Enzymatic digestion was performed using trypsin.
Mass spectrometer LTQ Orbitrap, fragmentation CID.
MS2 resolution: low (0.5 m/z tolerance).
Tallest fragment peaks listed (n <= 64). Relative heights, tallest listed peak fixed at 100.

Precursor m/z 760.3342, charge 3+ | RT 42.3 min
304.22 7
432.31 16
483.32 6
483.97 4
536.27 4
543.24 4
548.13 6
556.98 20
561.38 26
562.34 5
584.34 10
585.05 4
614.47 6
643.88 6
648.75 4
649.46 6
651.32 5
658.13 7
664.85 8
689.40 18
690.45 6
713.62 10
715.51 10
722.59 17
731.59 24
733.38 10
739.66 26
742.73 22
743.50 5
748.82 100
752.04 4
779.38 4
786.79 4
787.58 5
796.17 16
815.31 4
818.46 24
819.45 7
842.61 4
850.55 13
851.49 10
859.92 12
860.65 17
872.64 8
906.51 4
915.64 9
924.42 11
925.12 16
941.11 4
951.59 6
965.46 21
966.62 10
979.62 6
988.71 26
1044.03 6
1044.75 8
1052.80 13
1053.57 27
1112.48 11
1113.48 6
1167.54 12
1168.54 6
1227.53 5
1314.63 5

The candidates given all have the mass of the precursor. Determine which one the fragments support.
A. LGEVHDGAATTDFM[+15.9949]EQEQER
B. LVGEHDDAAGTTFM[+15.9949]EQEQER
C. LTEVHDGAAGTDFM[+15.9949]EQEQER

Best fit: A
Matched ions (b and y): 32 for A, 24 for B and 25 for C.

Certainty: 0.99
Assigned peaks:
- 304.22: y2
- 432.31: y3
- 483.32: y7²⁺
- 536.27: b5
- 543.24: y4-H2O
- 556.98: y8²⁺
- 561.38: y4
- 562.34: y4+i
- 584.34: b12²⁺
- 614.47: y9²⁺
- 651.32: b6
- 658.13: b13²⁺
- 664.85: y10²⁺
- 689.40: y5
- 715.51: y11²⁺
- 722.59: b14-H2O²⁺
- 731.59: b14²⁺
- 779.38: b8
- 796.17: b15²⁺
- 818.46: y6
- 819.45: y6+i
- 850.55: b9
- 859.92: b16²⁺
- 872.64: y15²⁺
- 915.64: b17-H2O²⁺
- 924.42: b17²⁺
- 941.11: y16²⁺
- 951.59: b10
- 965.46: y7
- 966.62: y7+i
- 979.62: b18-H2O²⁺
- 988.71: b18²⁺
- 1044.03: b19-H2O²⁺
- 1112.48: y8
- 1113.48: y8+i
- 1167.54: b12
- 1168.54: b12+i
- 1227.53: y9
- 1314.63: b13